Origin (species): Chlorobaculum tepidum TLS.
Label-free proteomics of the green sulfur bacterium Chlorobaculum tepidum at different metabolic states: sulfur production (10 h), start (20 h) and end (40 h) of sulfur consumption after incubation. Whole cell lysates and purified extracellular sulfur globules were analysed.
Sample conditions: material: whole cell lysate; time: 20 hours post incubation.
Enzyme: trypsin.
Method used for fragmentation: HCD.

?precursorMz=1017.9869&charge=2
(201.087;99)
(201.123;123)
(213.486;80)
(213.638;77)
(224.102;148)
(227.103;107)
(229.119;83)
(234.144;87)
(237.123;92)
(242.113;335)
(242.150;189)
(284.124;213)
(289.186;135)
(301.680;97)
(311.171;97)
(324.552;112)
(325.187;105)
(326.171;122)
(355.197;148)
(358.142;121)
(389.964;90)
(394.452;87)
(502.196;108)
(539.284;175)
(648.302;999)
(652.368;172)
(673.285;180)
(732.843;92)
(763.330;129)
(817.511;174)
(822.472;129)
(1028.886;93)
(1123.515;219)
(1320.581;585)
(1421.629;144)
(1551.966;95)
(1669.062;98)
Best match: ATSIQLTPEMLSDPDAMSK
Match probability: 90%
Molecular formula: C85H143N21O32S2 | Calculated monoisotopic mass: 2033.9649 Da | Precursor mass error: -2.8 ppm | Explained intensity: 50% | Cleavages seen: 5 of 18 | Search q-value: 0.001 | Taxon: Chlorobaculum tepidum | Measured neutral mass: 2033.959 Da | Residues whose order the peaks leave open: A1-L6, P8-S12, P14-M17, S18-K19
Peak assignments:
y2+: 234.144
b3-H2O+: 242.113
int(PDA): 284.124
b4-H2O+: 355.197
int(PEM): 358.142
int(PDAMS): 502.196
y6+: 648.302
int(PEMLSD): 673.285
y7+: 763.330
y12+: 1320.581
y13+: 1421.629